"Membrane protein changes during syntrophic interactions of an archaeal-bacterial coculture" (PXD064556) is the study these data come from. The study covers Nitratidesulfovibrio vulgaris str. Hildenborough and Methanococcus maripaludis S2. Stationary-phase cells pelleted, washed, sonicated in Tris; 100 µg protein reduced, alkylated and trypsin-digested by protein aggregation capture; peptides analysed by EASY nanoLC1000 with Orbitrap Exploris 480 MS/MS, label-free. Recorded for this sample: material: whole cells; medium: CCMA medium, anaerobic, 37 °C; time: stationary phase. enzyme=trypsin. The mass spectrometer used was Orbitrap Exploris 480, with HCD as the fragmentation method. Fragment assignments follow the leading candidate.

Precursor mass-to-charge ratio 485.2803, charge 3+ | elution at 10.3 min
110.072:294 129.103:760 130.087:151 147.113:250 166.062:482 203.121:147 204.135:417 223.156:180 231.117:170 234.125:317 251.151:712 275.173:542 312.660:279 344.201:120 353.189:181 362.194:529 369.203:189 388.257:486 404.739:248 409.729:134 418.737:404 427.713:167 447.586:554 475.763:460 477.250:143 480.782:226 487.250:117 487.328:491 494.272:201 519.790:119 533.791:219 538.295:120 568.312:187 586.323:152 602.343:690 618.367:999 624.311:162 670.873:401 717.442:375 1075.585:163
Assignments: 147.113 y1; 204.135 y2; 275.173 y3; 388.257 y4; 487.328 y5; 618.367 y6; 717.442 y7; 480.782 y9 2+; 1075.585 y10; 538.295 y10 2+; 602.343 y11 2+; 670.873 y12 2+; 447.586 y12 3+; 251.151 b2; 494.272 b4; 369.203 b6 2+; 418.737 b7 2+; 533.791 b9 2+; 129.103 y1-H2O; 130.087 y1-NH3; 477.250 b4-NH3; 409.729 b7-H2O 2+; 223.156 a2; 203.121 int(VM-CO); 231.117 int(VM); 344.201 int(MVI); 487.250 int(KDDK); 110.072 imm(H)
Matches:
- IHKDDKVMVIAGK | 99%
Mods: none; Precursor error: +4.7 ppm; Matched intensity: 75%; Organism: Nitratidesulfovibrio vulgaris; Observed mass: 1452.819 Da; Stretches of unproven order: D5-K6